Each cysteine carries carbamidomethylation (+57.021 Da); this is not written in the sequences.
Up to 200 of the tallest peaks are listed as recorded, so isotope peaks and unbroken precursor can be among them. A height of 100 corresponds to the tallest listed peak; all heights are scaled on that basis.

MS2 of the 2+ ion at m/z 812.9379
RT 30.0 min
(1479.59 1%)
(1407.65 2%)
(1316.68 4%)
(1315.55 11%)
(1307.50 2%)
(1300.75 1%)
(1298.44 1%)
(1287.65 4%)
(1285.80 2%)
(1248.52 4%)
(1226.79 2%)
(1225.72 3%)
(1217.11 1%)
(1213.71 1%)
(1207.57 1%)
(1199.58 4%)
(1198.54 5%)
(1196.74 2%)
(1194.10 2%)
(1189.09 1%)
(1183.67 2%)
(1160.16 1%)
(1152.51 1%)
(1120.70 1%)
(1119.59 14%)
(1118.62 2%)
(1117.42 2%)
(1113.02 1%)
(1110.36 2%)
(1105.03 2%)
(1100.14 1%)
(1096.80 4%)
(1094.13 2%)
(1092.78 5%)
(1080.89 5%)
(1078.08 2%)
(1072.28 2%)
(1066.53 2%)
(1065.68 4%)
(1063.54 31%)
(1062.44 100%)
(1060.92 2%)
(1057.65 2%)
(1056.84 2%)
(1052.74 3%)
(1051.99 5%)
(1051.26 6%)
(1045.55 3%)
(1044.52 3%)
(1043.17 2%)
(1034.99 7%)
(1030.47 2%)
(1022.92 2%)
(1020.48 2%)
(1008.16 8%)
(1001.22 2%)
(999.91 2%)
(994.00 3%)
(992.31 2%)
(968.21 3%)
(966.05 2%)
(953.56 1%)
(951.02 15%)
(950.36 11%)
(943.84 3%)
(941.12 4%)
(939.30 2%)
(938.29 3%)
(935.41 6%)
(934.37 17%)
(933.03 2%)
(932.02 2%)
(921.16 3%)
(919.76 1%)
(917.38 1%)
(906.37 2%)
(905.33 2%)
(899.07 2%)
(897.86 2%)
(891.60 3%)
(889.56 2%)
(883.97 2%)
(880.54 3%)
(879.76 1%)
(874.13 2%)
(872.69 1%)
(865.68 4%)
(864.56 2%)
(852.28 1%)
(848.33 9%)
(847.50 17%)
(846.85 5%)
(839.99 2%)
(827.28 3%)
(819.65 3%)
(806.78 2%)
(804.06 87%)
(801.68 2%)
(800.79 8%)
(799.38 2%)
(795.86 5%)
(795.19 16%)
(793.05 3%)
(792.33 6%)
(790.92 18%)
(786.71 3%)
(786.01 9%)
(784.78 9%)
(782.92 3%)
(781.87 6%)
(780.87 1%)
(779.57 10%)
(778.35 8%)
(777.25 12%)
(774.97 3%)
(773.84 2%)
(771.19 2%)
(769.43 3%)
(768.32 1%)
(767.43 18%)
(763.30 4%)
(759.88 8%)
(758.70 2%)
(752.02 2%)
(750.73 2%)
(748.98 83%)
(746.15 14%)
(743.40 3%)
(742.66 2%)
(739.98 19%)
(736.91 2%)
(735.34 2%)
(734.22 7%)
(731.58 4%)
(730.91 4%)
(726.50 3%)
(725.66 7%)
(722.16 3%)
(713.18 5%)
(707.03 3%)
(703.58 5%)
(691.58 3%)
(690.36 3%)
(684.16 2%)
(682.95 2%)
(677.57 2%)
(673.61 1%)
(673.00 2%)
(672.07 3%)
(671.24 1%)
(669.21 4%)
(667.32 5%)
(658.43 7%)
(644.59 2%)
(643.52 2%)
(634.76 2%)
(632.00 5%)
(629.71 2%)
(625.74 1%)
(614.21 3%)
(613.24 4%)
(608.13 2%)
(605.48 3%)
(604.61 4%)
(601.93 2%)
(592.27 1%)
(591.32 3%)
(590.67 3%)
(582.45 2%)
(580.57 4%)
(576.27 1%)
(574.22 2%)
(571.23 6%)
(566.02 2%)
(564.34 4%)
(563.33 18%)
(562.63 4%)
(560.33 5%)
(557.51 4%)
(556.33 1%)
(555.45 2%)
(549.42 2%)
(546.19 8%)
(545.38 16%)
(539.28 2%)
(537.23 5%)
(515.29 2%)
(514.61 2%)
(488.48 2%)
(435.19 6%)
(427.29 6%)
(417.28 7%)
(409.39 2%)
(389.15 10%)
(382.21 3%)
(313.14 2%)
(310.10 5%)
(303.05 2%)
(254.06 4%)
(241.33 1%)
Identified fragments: 310.10 -> y2 +YK; 563.33 -> y5 +PGV; 891.60 -> y8 +LSK; 784.78 -> y13(2+); 427.29 -> b4; 734.22 -> b6 +FC; 847.50 -> b7 +L; 934.37 -> b8 +S; 1062.44 -> b9 +K; 1315.55 -> b12 +PGV; 739.98 -> b13(2+) +Y; 545.38 -> y5-H2O; 254.06 -> b3-NH3; 1044.52 -> b9-H2O; 1045.55 -> b9-NH3; 804.06 -> p-H2O(2+); 564.34 -> y5 isotope; 735.34 -> b6 isotope; 848.33 -> b7 isotope; 935.41 -> b8 isotope; 1063.54 -> b9 isotope; 1316.68 -> b12 isotope
Top candidate: GVNRFCLSKPGVYK
Conf.: 0.99
Mods: only the fixed ones
Formula: C73H117N21O19S
Calculated monoisotopic mass: 1623.8555 Da
Error: +3.5 ppm
Cleavages seen: 8 of 13
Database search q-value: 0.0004
Measured neutral mass: 1623.861 Da

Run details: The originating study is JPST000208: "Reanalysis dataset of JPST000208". Source species: Homo sapiens. Sample details: material: cultured cells; health: colorectal cancer; mixed cell lines: SW480 (non-metastatic) and SW620 (metastatic). The proteins had been digested by trypsin. The data come from LTQ Orbitrap Velos. Fragments were measured at unit resolution, so match them within 0.5 m/z.